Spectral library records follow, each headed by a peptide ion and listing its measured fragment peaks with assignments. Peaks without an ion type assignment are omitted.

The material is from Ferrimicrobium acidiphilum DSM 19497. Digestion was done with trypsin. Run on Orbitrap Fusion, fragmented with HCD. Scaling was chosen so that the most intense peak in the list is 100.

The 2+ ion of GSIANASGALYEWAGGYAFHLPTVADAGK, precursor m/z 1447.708
275.171   13 [y3]; 390.198   10 [y4]; 461.235   20 [y5]; 497.230   7 [b6-NH3]; 514.263   8 [b6]; 711.342   11 [b9-H2O]; 712.329   10 [b9-NH3]; 729.350   10 [b9];
758.405   100 [y8]; 824.432   6 [b10-H2O]; 842.434   11 [b10]; 871.489   25 [y9]; 1008.547   20 [y10]; 1155.619   11 [y11]; 1191.076   11 [y23++]; 1226.640   19 [y12];
1283.611   7 [y25++]; 1319.148   8 [y26++]; 1391.663   6 [b14]; 1439.203   21 [p-NH3++]; 1503.762   43 [y15]; 1574.795   28 [y16]; 1760.872   29 [y17]; 1889.918   18 [y18]
Assignment confidence: 0.99

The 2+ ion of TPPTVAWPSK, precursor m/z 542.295
147.112   5 [y1]; 171.112   47 [a2]; 181.096   4 [b2-H2O]; 185.092   5 [int. PS]; 199.107   25 [b2]; 296.160   3 [b3]; 331.197   29 [y3]; 369.213   9 [int. PTVA];
443.245   24 [y8++]; 482.767   6 [y9-H2O++]; 491.771   66 [y9++]; 517.275   12 [y4]; 555.293   12 [int. PTVAW]; 588.316   10 [y5]; 652.349   4 [int. PPTVAW]; 687.381   8 [y6];
788.429   16 [y7]; 885.482   100 [y8]
Assignment confidence: 0.99